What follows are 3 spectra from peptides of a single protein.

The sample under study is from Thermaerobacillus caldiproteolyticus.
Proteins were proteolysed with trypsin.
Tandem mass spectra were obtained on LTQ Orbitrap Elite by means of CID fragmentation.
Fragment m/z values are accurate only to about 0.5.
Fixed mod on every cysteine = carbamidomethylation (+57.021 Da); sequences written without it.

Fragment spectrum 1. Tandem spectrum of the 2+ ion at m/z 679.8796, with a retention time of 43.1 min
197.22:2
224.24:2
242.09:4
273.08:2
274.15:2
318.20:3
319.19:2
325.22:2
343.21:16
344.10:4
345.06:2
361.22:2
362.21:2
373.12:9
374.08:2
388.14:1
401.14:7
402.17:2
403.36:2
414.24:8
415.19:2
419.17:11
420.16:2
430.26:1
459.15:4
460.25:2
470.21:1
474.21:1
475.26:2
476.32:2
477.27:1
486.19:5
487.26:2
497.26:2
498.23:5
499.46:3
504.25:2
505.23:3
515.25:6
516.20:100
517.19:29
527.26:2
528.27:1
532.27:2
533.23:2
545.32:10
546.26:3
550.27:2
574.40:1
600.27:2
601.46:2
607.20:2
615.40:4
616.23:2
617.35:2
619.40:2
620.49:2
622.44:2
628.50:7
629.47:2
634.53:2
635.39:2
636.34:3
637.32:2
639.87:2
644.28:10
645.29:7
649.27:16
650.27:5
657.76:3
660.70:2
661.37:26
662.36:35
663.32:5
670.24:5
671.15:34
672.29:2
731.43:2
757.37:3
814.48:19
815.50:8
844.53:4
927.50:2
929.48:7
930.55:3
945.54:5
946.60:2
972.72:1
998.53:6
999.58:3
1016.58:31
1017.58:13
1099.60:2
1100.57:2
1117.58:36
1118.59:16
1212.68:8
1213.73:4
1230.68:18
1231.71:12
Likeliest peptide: KLTSDGELTAPVK
P(correct): 99%
Runners-up: nothing close
Fragment assignments: y4+ = 414.24; y5+ +T = 515.25; y6+ +L = 628.50; y7+ +E = 757.37; y8+ +G = 814.48; y9+ +D = 929.48; y10+ +S = 1016.58; y11+ +T = 1117.58; y12+ +L = 1230.68; b2+ +KL = 242.09; b5+ +TSD = 545.32; b7+ +GE = 731.43; b8+ +L = 844.53; b9+ +T = 945.54; b12+ +APV = 1212.68; y5-NH3+ = 498.23; y11-H2O+ = 1099.60; y11-NH3+ = 1100.57; b5-H2O+ = 527.26; y3+ or b3+ = 343.21; prec-H2O++ = 671.15; y4+ isotope = 415.19; b5+ isotope = 546.26; y6+ isotope = 629.47; y8+ isotope = 815.50; y9+ isotope = 930.55; b9+ isotope = 946.60; y10+ isotope = 1017.58; y11+ isotope = 1118.59; y12+ isotope = 1231.71

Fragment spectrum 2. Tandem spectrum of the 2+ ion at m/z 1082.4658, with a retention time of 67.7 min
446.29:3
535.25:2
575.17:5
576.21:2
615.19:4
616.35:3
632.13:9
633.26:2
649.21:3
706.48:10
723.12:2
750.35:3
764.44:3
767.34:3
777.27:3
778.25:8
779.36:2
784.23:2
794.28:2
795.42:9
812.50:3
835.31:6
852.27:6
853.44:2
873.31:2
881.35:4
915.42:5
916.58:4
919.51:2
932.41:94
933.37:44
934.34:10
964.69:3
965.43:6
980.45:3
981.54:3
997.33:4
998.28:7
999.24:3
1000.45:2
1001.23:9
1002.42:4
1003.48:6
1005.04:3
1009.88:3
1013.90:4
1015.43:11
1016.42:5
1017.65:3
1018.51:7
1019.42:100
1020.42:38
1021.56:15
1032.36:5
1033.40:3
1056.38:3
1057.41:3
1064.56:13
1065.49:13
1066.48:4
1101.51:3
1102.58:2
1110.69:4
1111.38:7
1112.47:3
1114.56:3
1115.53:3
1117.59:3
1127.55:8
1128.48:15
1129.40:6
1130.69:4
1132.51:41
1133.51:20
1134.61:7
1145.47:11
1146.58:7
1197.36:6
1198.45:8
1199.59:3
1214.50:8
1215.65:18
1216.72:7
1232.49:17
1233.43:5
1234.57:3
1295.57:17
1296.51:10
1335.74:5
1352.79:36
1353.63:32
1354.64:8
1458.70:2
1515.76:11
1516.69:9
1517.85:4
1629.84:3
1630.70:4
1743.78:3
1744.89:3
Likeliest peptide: YAGENNYGYLSPEMENNAK
P(correct): 99%
Runners-up: nothing close
Fragment assignments: y4+ = 446.29; y5+ +E = 575.17; y6+ +M = 706.48; y7+ +E = 835.31; y8+ +P = 932.41; y9+ +S = 1019.42; y10+ +L = 1132.51; y11+ +Y = 1295.57; y12+ +G = 1352.79; y13+ +Y = 1515.76; y14+ +N = 1629.84; y15+ +N = 1743.78; y17++ +GE = 965.43; y18++ +A = 1001.23; b5+ = 535.25; b6+ +N = 649.21; b9+ +YGY = 1032.36; b10+ +L = 1145.47; b11+ +S = 1232.49; b13+ +PE = 1458.70; y8-NH3+ = 915.42; y10-H2O+ = 1114.56; y10-NH3+ = 1115.53; b6-NH3+ = 632.13; b7-H2O+ = 794.28; b7-NH3+ = 795.42; b8-NH3+ = 852.27; b9-NH3+ = 1015.43; b10-H2O+ = 1127.55; b10-NH3+ = 1128.48; b11-H2O+ = 1214.50; a7+ = 784.23; y5+ isotope = 576.21; b6-NH3+ isotope = 633.26; b8-NH3+ isotope = 853.44; y8-NH3+ isotope = 916.58; y8+ isotope = 933.37; b9-NH3+ isotope = 1016.42; y9+ isotope = 1020.42; b9+ isotope = 1033.40; b10-NH3+ isotope = 1129.40; y10+ isotope = 1133.51; b10+ isotope = 1146.58; b11+ isotope = 1233.43; y11+ isotope = 1296.51; y12+ isotope = 1353.63; y13+ isotope = 1516.69; y14+ isotope = 1630.70; y15+ isotope = 1744.89

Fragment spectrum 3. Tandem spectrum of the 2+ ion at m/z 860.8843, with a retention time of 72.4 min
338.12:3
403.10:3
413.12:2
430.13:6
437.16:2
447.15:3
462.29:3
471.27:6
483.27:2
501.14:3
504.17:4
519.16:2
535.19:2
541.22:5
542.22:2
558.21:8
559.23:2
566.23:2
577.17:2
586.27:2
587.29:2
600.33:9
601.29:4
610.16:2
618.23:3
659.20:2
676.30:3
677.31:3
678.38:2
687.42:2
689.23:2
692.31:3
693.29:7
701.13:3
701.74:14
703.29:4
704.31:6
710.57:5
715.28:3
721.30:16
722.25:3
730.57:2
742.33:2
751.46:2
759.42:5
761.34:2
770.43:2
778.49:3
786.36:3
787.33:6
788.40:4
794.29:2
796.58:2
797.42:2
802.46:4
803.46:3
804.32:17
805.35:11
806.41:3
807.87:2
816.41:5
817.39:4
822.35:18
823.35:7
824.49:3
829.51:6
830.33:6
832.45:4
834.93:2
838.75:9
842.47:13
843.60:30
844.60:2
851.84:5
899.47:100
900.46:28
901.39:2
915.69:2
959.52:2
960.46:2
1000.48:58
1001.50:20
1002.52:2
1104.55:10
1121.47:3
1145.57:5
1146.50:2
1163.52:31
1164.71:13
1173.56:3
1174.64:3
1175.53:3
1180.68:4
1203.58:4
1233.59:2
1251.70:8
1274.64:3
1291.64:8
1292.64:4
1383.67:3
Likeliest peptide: WDQQYTPSDYVYR
P(correct): 99%
Runners-up: nothing close
Fragment assignments: y2+ +YR = 338.12; y3+ +V = 437.16; y4+ +Y = 600.33; y5+ +D = 715.28; y6+ +S = 802.46; y7+ +P = 899.47; y8+ +T = 1000.48; y9+ +Y = 1163.52; y10+ +Q = 1291.64; b3+ +WDQ = 430.13; b4+ +Q = 558.21; b5+ +Y = 721.30; b6+ +T = 822.35; b9+ +PSD = 1121.47; b11+ +YV = 1383.67; y9-H2O+ = 1145.57; y10-NH3+ = 1274.64; b3-NH3+ = 413.12; b4-NH3+ = 541.22; b5-H2O+ = 703.29; b5-NH3+ = 704.31; b6-H2O+ = 804.32; b9-NH3+ = 1104.55; a5+ = 693.29; b4-NH3+ isotope = 542.22; b4+ isotope = 559.23; y4+ isotope = 601.29; b5+ isotope = 722.25; y6+ isotope = 803.46; b6+ isotope = 823.35; y7+ isotope = 900.46; y8+ isotope = 1001.50; y9+ isotope = 1164.71; y10+ isotope = 1292.64

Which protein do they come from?
serine-type D-Ala-D-Ala carboxypeptidase (HNR31_003774, A0A7V9ZA98).

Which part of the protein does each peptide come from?
WDQQYTPSDYVYR (87-99), KLTSDGELTAPVK (368-380), YAGENNYGYLSPEMENNAK (392-410).

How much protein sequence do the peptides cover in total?
The covered part amounts to 45 of 451 residues (10%).